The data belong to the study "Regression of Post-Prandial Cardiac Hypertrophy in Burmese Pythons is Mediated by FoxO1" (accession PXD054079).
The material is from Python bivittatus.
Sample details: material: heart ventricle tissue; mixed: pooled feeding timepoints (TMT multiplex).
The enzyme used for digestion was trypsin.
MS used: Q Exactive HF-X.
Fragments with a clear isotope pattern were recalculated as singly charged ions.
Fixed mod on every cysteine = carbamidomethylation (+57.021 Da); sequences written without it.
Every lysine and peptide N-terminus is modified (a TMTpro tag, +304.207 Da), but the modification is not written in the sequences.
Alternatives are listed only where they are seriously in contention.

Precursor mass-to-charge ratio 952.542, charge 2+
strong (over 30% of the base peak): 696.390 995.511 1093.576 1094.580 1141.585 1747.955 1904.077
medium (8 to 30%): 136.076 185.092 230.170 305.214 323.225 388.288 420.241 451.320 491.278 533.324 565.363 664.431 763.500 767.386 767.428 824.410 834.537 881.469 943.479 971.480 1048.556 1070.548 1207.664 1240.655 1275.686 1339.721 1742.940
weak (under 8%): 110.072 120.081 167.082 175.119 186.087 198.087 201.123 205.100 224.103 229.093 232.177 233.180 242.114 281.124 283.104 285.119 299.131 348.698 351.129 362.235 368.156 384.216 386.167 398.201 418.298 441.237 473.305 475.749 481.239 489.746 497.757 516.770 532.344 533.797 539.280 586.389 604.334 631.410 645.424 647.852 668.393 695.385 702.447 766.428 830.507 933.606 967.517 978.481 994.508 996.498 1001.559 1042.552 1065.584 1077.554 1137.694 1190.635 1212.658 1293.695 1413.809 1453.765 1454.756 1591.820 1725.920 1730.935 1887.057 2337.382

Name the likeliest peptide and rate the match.
* GEFEGFVAVVNK | 99%

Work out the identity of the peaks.
- 120.08: imm F
- 305.21: cleaved tag
- 362.24: b1
- 451.32: y1
- 491.28: b2
- 565.36: y2
- 664.43: y3
- 763.50: y4
- 767.39: b4
- 824.41: b5
- 834.54: y5
- 933.61: y6
- 943.48: a6
- 971.48: b6
- 1042.55: a7
- 1070.55: b7
- 1137.69: y8
- 1141.59: b8
- 1212.66: a9
- 1240.66: b9
- 1339.72: b10
- 1413.81: y10
- 1453.77: b11
- 1454.76: b11 13C
- 1904.08: p

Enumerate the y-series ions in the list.
y1, y2, y3, y4, y5, y6, y8 and y10.